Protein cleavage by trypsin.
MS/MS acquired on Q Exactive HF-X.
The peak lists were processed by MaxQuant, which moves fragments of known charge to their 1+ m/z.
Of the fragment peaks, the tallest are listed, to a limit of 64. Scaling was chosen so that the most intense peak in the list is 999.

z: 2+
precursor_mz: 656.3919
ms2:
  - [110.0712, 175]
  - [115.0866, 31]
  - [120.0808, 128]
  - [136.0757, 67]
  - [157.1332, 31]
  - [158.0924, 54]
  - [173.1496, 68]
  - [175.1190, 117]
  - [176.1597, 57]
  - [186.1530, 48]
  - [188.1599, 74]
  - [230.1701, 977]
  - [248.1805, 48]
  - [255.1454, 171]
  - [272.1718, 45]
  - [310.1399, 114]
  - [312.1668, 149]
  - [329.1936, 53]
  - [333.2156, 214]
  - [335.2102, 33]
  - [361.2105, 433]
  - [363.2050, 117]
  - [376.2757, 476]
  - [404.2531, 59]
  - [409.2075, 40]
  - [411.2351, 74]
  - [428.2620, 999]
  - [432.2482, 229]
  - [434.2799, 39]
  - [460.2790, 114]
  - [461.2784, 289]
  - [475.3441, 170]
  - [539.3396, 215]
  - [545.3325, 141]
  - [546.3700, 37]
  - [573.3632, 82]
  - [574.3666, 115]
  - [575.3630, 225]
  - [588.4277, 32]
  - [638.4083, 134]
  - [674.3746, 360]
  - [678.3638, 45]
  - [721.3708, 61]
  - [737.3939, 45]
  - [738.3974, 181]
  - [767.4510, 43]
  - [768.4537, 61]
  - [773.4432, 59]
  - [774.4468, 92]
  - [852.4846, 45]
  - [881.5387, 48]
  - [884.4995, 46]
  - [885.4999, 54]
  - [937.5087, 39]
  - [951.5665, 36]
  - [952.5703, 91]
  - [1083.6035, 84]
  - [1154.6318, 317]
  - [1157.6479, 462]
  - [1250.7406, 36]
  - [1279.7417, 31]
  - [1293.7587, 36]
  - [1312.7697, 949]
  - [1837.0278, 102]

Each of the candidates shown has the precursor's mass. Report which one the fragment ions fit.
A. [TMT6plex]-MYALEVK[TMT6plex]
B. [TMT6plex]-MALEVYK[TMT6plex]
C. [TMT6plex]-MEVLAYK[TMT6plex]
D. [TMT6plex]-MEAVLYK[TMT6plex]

[TMT6plex]-MALEVYK[TMT6plex] (B). Looking at matched b and y ions, we get 4 for A, 10 for B, 5 for C and 5 for D.

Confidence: secure, 99%
Marked peaks: {"136.0757": "Imm-Y", "230.1701": "whole tag", "333.2156": "a(1)", "361.2105": "b(1)", "376.2757": "y(1)", "404.2531": "a(2)", "432.2482": "b(2)", "539.3396": "y(2)", "545.3325": "b(3)", "638.4083": "y(3)", "674.3746": "b(4)", "767.4510": "y(4)", "773.4432": "b(5)", "951.5665": "y(6)"}